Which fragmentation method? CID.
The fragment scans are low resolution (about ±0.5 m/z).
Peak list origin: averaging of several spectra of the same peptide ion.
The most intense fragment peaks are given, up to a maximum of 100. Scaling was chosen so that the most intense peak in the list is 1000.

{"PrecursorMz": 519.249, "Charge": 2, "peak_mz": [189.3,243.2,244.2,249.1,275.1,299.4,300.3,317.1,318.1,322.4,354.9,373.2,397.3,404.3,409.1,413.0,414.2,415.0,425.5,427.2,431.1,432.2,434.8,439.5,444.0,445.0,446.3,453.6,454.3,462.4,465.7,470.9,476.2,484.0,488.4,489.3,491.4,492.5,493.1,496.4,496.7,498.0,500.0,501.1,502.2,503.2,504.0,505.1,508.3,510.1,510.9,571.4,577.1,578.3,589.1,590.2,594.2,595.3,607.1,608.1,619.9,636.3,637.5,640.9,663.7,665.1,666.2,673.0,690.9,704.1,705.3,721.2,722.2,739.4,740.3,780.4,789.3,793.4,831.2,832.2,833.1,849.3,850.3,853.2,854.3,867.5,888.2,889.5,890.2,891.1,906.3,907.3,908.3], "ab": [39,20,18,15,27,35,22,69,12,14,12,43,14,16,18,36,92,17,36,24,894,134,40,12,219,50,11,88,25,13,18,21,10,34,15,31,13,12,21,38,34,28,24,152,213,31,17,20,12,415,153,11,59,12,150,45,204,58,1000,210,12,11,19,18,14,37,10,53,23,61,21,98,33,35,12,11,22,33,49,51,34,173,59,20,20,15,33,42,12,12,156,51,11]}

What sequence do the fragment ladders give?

A precursor at m/z 519.249 with charge 2+ means a neutral mass of 1036.483 Da.

y ions: C-terminus first, starting mass water plus a proton (19.018):
y? 317.1: +298.1 = an unread stretch
y? 431.1: +114.0 = N
y? 594.2: +163.1 = Y
Step from the last y ion to MH+: 443.3 = an unread stretch

Reading from the N-terminal end, the b series starts at a proton (1.007):
b? 373.2: +372.2 = maybe W + W
b? 444.0: +70.8 = A
b? 607.1: +163.1 = Y
b? 721.2: +114.1 = N
b? 849.3: +128.1 = K/Q
b? 906.3: +57.0 = G
From the last b ion up to MH+ less water: 113.2 = L/I

Combined: <372.2>AYN(K/Q)GL. These steps give only the mass of each gap. Each L may be isoleucine.

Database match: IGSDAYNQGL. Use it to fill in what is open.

The gap of 372.2 is IGSD, calculated 372.164.
Whole peptide: calculated 1036.483 Da, measured 1036.483.

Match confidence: 99%
Annotation:
| m/z | ion |
|---|---|
| 317.1 | y3 |
| 431.1 | y4 |
| 594.2 | y5 |
| 373.2 | b4 |
| 444.0 | b5 |
| 607.1 | b6 |
| 721.2 | b7 |
| 849.3 | b8 |
| 906.3 | b9 |
| 414.2 | y4-NH3 |
| 589.1 | b6-H2O |
| 704.1 | b7-NH3 |
| 831.2 | b8-H2O |
| 832.2 | b8-NH3 |
| 888.2 | b9-H2O |
| 510.1 | parent-H2O^2 |
| 432.2 | y4+i |
| 445.0 | b5+i |
| 590.2 | b6-H2O+i |
| 595.3 | y5+i |
| 608.1 | b6+i |
| 722.2 | b7+i |
| 833.1 | b8-NH3+i |